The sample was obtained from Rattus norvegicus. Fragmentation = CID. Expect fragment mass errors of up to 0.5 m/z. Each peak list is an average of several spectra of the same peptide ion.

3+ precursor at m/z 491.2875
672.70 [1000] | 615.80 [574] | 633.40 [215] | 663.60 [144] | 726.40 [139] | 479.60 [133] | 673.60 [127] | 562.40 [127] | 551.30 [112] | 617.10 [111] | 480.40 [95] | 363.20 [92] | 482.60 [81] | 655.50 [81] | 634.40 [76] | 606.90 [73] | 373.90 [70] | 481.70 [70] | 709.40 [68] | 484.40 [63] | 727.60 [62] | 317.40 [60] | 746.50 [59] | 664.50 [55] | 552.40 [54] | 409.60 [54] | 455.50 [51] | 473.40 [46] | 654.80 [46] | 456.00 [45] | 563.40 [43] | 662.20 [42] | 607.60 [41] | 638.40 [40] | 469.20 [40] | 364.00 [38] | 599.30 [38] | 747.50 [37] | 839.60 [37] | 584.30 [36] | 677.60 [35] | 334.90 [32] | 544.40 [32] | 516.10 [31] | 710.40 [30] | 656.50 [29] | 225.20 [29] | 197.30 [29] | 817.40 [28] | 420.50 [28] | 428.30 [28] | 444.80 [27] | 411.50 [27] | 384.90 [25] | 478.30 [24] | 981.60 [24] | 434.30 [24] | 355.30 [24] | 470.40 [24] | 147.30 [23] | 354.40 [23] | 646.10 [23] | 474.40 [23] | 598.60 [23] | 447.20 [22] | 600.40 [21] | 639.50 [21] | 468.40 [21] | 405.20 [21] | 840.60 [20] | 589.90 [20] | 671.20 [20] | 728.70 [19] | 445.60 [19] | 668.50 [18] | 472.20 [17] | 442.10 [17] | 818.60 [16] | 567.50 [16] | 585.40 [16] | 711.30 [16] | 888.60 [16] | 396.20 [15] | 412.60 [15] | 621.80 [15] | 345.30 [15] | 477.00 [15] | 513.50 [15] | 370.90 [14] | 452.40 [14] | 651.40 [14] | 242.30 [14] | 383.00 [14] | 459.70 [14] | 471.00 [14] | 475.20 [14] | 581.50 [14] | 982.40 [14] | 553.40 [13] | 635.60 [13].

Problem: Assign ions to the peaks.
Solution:
y1 +K	147.30
y3 +SE	363.20
y5 +AK	562.40
y6 +A	633.40
y7 +L	746.50
y7++	373.90
y9 +AA	888.60
y9++	444.80
y12++ +AAA	551.30
y13++ +E	615.80
y14++ +L	672.70
b6	584.30
b7 +A	655.50
b8 +A	726.40
b9 +L	839.60
b11 +AA	981.60
y5-H2O	544.40
b2-NH3	225.20
b11-H2O++	482.60
b14++ or y14-H2O++	663.60
y5 M+1	563.40
b6 M+1	585.40
y6 M+1	634.40
b7 M+1	656.50
b8 M+1	727.60
y7 M+1	747.50
b9 M+1	840.60
b11 M+1	982.40

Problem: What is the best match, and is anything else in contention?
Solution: KLEAAAAALAAKSEK
Estimated confidence: 99%

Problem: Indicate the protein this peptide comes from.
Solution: Large ribosomal subunit protein uL4 (Rpl4, P50878), residues 353 to 367.

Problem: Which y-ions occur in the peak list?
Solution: y1, y3, y5, y6, y7, y9, y12, y13 and y14.